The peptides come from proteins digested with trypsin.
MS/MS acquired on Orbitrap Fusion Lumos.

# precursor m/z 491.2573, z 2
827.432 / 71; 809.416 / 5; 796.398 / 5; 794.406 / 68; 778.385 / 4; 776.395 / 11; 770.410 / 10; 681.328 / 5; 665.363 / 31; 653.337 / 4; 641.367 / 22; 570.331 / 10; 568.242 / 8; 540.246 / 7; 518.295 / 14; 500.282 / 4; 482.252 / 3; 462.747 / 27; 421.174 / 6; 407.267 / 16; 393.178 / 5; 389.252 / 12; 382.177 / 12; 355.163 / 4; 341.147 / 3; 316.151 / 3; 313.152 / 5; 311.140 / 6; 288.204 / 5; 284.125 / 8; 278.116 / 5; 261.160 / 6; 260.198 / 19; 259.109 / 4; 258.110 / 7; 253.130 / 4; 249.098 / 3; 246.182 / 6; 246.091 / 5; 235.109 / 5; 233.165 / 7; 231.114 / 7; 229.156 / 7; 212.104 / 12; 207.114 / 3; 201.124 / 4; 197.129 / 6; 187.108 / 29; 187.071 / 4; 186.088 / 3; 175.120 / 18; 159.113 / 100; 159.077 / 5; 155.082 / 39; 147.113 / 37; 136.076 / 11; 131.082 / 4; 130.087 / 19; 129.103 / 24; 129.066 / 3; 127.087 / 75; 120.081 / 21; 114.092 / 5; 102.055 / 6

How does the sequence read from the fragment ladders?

The uncharged mass of the precursor at m/z 491.2573 (2+) is 980.500 Da.

The y series goes from the C-terminus, and its starting value is water plus a proton (19.018):
y1 147.113: +128.095 = K
y2 260.198: +113.085 = L/I
y3 407.267: +147.069 = F
y4 570.331: +163.064 = Y
y5 641.367: +71.036 = A
y6 770.410: +129.043 = E
y7 827.432: +57.022 = G
What is left from the last y ion to MH+: 154.08 = a mass that would fit G + P

b series (read from the N-terminus; start 1.007, a proton):
b2 155.082: +154.075 = a mass that would fit G + P
b3 212.104: +57.022 = G
b4 341.147: +129.043 = E

Result: [154.075 Da]GEAYFLK, incomplete where a mass is shown. L is written for L/I.

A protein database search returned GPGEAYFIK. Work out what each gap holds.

GP weighs 154.074, for the gap of 154.075.
Peptide mass: 980.497 Da (calculated).

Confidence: firm, 99%
Ion assignments: 102.06 immonium E; 120.08 immonium F; 127.09 a2; 129.10 y1-H2O; 130.09 y1-NH3; 136.08 immonium Y; 147.11 y1; 155.08 b2; 159.08 int GE-CO; 187.07 int GE; 207.11 int AY-CO; 212.10 b3; 233.17 int FI-CO; 235.11 int AY; 258.11 int GEA; 260.20 y2; 261.16 int FI; 284.13 int PGE; 311.14 int YF; 313.15 a4; 341.15 b4; 355.16 int PGEA; 382.18 int AYF; 407.27 y3; 421.17 int GEAY; 462.75 y8(2+); 482.25 p-H2O(2+); 570.33 y4; 641.37 y5; 770.41 y6; 809.42 y7-H2O; 827.43 y7